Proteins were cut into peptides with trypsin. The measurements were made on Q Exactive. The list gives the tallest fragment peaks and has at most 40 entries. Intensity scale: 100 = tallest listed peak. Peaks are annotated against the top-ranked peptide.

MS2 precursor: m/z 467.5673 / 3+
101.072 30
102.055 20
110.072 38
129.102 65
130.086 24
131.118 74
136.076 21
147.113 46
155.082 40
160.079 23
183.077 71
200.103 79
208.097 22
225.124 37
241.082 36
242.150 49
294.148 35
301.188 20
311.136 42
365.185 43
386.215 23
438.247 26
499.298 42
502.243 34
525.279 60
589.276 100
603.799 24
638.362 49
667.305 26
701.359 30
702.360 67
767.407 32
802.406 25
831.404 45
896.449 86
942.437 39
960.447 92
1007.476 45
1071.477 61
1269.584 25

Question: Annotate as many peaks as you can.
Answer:
* 147.11 = y1
* 294.15 = y2
* 365.19 = y3
* 502.24 = y4
* 589.28 = y5
* 702.36 = y6
* 831.40 = y7
* 960.45 = y8
* 242.15 = b2
* 129.10 = y1-H2O
* 130.09 = y1-NH3
* 301.19 = y3-CH4SO
* 438.25 = y4-CH4SO
* 525.28 = y5-CH4SO
* 638.36 = y6-CH4SO
* 767.41 = y7-CH4SO
* 896.45 = y8-CH4SO
* 942.44 = y8-H2O
* 1071.48 = y9-NH3
* 1269.58 = y11-H2O
* 225.12 = b2-NH3
* 200.10 = int. QA
* 101.07 = imm. Q
* 102.06 = imm. E
* 110.07 = imm. H

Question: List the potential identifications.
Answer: IQAQEELSHAM[Oxidation]K, probability 99%
Another precursor seems to contribute: MTSDIPNR (2+, m/z 467.23): y3 386.22, y4 499.30, y6 701.36, y7 802.41